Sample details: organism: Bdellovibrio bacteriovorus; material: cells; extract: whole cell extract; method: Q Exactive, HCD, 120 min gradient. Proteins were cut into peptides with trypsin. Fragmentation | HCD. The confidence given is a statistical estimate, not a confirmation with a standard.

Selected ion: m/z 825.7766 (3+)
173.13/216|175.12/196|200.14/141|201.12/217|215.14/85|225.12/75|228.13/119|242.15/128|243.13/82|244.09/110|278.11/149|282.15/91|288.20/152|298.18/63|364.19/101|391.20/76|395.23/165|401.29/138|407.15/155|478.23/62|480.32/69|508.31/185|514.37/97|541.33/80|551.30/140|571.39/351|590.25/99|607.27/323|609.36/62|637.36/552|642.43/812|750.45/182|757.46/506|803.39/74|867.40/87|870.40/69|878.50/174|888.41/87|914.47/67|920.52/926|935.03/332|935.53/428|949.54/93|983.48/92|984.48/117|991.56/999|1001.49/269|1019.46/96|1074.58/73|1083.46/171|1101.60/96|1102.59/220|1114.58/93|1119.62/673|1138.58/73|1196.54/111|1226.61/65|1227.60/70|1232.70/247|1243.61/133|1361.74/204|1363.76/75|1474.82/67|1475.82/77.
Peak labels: 173.13 -> a2+ | 175.12 -> y1+ | 201.12 -> b2+ | 215.14 -> int. IE-CO | 225.12 -> int. IE-H2O | 242.15 -> int. IQ | 243.13 -> int. IE | 244.09 -> int. NE | 278.11 -> int. YN | 282.15 -> int. PPS | 288.20 -> y2+ | 298.18 -> int. PSL | 364.19 -> b3+ | 391.20 -> int. LYN | 395.23 -> int. PPSL | 401.29 -> y3+ | 407.15 -> int. YNE | 478.23 -> b4+ | 508.31 -> int. PPSLI | 514.37 -> y4+ | 551.30 -> y10-H2O++ | 571.39 -> y5+ | 590.25 -> b5-NH3+ | 607.27 -> b5+ | 637.36 -> int. PPSLIE | 642.43 -> y6+ | 757.46 -> y7+ | 870.40 -> b8-H2O+ | 888.41 -> b8+ | 920.52 -> y8+ | 935.03 -> y17++ | 935.53 -> y17++ iso1 | 983.48 -> b9-H2O+ | 991.56 -> y9+ | 1001.49 -> b9+ | 1101.60 -> y10-H2O+ | 1102.59 -> y10-NH3+ | 1114.58 -> b10+ | 1119.62 -> y10+ | 1232.70 -> y11+ | 1243.61 -> b11+ | 1361.74 -> y12+ | 1474.82 -> y13+ | 1475.82 -> y13+ iso1
Best candidate: SLYNEPPSLIEIQAYDAGLILR
Certainty: high
PTMs: none
Theoretical neutral mass: 2474.3057 Da
Matched intensity: 84%
Neutral mass: 2474.308 Da